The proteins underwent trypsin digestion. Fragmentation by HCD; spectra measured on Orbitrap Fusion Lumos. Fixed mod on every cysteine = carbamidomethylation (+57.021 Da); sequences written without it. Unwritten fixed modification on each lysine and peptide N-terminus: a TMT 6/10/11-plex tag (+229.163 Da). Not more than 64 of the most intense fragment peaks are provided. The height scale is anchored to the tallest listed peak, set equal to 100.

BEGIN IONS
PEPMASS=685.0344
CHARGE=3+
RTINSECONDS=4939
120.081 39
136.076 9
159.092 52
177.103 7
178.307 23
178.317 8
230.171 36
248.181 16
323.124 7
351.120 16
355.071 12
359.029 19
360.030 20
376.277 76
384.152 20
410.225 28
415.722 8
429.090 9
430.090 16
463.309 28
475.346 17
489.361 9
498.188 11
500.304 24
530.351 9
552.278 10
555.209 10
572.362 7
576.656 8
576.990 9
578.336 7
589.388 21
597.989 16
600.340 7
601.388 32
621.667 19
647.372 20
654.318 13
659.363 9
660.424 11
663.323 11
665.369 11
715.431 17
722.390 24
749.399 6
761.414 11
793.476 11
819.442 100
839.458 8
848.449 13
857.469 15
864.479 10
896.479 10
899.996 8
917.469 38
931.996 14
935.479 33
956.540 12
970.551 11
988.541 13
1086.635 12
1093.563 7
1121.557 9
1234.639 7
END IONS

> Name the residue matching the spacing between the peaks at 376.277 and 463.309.
The peaks are 87.032 apart, matching serine (S) with residue mass 87.032.

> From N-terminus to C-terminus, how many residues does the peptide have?
It contains 16 residues.

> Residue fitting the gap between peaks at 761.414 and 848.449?
The observed gap, 87.035, agrees with the residue mass of serine (S), 87.032.

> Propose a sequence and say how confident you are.
GAAAFNSSWLPGSDSK
Posterior probability: 99%

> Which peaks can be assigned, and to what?
imm F = 120.081, imm W = 159.092, intact tag = 230.171, y(1) = 376.277, y(6) 2+ = 410.225, y(2) = 463.309, b(4) = 500.304, y(3) = 578.336, b(5) = 647.372, y(4) = 665.369, y(5) = 722.390, b(6) = 761.414, y(6) = 819.442, b(7) = 848.449, b(8)-H2O = 917.469, b(8) = 935.479, a(9) = 1093.563, b(9) = 1121.557, b(10) = 1234.639

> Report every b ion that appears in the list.
b4, b5, b6, b7, b8, b9 and b10.